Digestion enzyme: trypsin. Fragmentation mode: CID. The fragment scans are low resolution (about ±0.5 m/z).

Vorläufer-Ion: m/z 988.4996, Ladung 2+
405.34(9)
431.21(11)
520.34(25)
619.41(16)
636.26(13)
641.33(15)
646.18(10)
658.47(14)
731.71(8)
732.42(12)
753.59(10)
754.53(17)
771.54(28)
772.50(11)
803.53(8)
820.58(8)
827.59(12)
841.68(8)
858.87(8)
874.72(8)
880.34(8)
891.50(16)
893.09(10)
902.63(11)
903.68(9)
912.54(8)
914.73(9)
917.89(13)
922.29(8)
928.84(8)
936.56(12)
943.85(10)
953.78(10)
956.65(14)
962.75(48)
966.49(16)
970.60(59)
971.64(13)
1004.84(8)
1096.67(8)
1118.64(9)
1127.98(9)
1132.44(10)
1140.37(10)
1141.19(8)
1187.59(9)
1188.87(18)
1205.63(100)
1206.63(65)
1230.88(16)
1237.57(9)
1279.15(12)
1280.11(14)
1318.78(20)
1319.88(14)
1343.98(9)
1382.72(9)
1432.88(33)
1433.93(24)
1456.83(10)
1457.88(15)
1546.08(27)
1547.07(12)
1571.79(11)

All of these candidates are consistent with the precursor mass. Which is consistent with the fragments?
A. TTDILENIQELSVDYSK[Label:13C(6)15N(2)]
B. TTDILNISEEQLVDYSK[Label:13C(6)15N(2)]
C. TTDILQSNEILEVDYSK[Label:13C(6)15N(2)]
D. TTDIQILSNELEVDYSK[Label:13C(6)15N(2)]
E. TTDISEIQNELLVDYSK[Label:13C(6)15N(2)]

Answer: B (TTDILNISEEQLVDYSK[Label:13C(6)15N(2)]). b and y ions with a match: 8 for A, 15 for B, 8 for C, 7 for D and 8 for E.

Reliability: very high, 99%
Peak identities: 405.34 (y3), 431.21 (b4), 520.34 (y4), 619.41 (y5), 641.33 (b6-NH3), 658.47 (b6), 732.42 (y6), 753.59 (b7-H2O), 754.53 (b7-NH3), 771.54 (b7), 772.50 (b7 M+1), 970.60 (b9-NH3), 1118.64 (y9), 1205.63 (y10), 1206.63 (y10 M+1), 1318.78 (y11), 1319.88 (y11 M+1), 1432.88 (y12), 1433.93 (y12 M+1), 1456.83 (b13), 1571.79 (b14)